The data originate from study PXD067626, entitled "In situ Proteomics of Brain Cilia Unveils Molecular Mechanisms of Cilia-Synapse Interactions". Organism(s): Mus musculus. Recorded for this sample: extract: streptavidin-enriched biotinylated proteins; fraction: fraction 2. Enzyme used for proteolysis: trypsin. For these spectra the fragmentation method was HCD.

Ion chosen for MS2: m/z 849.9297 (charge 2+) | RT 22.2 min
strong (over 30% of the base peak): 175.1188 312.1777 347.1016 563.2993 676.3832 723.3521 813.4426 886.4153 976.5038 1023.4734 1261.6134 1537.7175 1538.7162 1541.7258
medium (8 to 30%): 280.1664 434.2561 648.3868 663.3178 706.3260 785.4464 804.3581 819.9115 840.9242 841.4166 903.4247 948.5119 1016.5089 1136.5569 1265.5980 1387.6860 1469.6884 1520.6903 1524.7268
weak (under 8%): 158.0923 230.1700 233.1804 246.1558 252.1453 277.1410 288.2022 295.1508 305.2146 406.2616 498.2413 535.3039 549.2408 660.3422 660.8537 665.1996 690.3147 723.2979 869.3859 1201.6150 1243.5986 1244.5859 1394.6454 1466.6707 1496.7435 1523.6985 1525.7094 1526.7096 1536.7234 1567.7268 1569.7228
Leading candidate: [TMTpro]-EELHYPQGEHR
Confidence: 99%
Next best: n/a
PTMs: a TMTpro tag on the N-terminus
Intensity explained: 56%
Organism: Mus musculus
Neutral mass: 1697.845 Da
Cleavage: one end was not made by the enzyme
Stretches of unproven order: P6-Q7, G8-E9
Fragment assignments:
158.09: y1-NH3
175.12: y1
295.15: y2-NH3
305.21: cleaved tag
312.18: y2
406.26: a1
434.26: b1
498.24: y4
535.30: a2
549.24: int PQGEH
563.30: b2
648.39: a3
676.38: b3
706.33: y6-NH3
723.35: y6
785.45: a4
813.44: b4
840.92: p-H2O 2+
841.42: p-NH3 2+
869.39: y7-NH3
886.42: y7
948.51: a5
976.50: b5
1023.47: y8
1136.56: y9
1201.62: b7
1265.60: y10
1387.69: b9
1496.74: a10
1524.73: b10